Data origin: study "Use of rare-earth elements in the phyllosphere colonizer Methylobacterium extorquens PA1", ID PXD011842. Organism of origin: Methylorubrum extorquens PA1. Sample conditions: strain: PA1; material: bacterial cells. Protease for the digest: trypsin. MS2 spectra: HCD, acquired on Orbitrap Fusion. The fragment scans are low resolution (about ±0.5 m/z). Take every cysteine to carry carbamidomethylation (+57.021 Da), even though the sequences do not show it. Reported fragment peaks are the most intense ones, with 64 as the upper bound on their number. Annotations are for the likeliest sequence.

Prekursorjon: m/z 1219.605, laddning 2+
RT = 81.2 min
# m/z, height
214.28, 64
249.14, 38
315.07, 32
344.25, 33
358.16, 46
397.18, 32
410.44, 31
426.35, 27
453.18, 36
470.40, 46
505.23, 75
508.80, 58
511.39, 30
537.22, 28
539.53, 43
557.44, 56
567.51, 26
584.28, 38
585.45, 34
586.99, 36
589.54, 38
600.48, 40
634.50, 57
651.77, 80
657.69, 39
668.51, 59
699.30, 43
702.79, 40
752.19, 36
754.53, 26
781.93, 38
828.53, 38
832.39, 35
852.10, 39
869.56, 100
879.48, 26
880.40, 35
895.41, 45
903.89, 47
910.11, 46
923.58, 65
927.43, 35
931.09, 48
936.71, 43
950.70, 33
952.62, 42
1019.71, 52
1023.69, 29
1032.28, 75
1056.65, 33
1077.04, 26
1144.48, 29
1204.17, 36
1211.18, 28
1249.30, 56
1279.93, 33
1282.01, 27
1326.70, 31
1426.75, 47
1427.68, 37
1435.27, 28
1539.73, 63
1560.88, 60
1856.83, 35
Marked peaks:
505.23,y4
634.50,y5
895.41,y7
1023.69,y8
1426.75,y12
1539.73,y13
584.28,b6
397.18,b4-17
453.18,b5-18
567.51,b6-17
214.28,a2
315.07,a3
1427.68,y12 13C
Peptide matches:
  QITAGITTIISSNDQFNEGLCR: 90%
Modifications: only the fixed ones
Molecular formula: C102H168N30O37S
Monoisotopic mass: 2437.1907 Da
Matched intensity: 21%
Cleavages seen: 7 of 21
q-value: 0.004